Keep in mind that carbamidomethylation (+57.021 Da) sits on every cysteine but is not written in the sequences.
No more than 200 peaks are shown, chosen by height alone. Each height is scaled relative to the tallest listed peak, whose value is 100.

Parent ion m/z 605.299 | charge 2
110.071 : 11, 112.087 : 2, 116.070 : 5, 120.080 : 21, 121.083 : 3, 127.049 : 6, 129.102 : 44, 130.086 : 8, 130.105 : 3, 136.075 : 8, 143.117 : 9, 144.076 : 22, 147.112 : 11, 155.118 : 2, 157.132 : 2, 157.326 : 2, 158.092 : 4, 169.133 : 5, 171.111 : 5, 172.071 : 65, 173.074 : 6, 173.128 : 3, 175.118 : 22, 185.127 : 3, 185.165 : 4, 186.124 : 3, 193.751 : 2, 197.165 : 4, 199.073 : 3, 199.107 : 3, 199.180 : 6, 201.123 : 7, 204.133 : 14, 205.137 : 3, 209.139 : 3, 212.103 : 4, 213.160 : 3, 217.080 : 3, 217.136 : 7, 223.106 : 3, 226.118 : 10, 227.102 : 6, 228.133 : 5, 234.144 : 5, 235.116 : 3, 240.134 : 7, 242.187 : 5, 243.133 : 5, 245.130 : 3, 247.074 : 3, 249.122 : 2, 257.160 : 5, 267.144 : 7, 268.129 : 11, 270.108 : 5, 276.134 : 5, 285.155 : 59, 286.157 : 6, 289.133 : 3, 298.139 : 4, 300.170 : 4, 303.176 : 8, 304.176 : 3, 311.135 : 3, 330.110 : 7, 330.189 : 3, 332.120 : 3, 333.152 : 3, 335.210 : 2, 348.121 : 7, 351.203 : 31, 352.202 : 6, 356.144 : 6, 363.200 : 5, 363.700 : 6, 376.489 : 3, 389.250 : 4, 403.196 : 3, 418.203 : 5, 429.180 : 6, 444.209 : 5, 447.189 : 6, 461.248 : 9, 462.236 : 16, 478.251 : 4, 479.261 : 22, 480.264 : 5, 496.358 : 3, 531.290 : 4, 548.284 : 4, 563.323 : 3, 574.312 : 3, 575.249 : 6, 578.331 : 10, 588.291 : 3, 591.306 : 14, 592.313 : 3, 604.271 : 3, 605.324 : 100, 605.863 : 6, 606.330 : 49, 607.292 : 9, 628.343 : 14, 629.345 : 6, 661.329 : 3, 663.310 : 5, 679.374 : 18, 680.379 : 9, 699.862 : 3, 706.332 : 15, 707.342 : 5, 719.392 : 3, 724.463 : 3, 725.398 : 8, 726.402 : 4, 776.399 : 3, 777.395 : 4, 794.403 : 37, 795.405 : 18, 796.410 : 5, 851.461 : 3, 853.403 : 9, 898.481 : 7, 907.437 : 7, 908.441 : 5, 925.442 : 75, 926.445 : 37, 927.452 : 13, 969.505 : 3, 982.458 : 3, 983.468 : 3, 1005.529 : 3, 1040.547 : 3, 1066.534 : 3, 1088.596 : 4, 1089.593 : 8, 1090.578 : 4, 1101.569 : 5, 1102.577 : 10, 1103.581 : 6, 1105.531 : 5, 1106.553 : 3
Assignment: NGIMDTVQFGK
P(correct): 99%
Runners-up: nothing close
Molecular formula: C52H84N14O17S
Calculated monoisotopic mass: 1208.5860 Da
Share of listed intensity explained: 54%
Bonds covered: 10 of 10
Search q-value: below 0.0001
Stretches of unproven order: none
Marked peaks:
120.080,imm. F
121.083,imm. F isotope
129.102,y1-H2O
130.086,y1-NH3
130.105,y1-H2O isotope
143.117,internal GI-CO
144.076,a2
147.112,y1
171.111,internal GI
172.071,b2
173.074,b2 isotope
173.128,internal TV-CO
186.124,y2-H2O
199.073,internal DT-H2O
201.123,internal TV
204.133,y2
205.137,y2 isotope
217.080,internal DT
217.136,internal IM-CO
228.133,internal VQ
245.130,internal IM
247.074,internal MD
257.160,a3
267.144,b3-H2O
268.129,b3-NH3
276.134,internal QF
285.155,b3
286.157,b3 isotope
330.110,internal MDT-H2O
348.121,internal MDT
351.203,y3
444.209,internal DTVQ
447.189,internal MDTV
461.248,y4-H2O
462.236,y4-NH3
479.261,y4
480.264,y4 isotope
548.284,y10 2+
578.331,y5
679.374,y6
680.379,y6 isotope
776.399,y7-H2O
794.403,y7
795.405,y7 isotope
796.410,y7 2nd isotope
907.437,y8-H2O
908.441,y8-H2O isotope
925.442,y8
926.445,y8 isotope
927.452,y8 2nd isotope

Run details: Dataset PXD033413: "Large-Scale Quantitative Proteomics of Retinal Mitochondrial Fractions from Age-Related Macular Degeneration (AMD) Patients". The sample derives from Homo sapiens. Recorded for this sample: material: retinal pigment epithelium, organelle-enriched fraction; clinical group: early AMD (Minnesota Grading System stage 2). Proteolytic enzyme: trypsin. The experiment used Orbitrap Fusion Lumos as its mass spectrometer.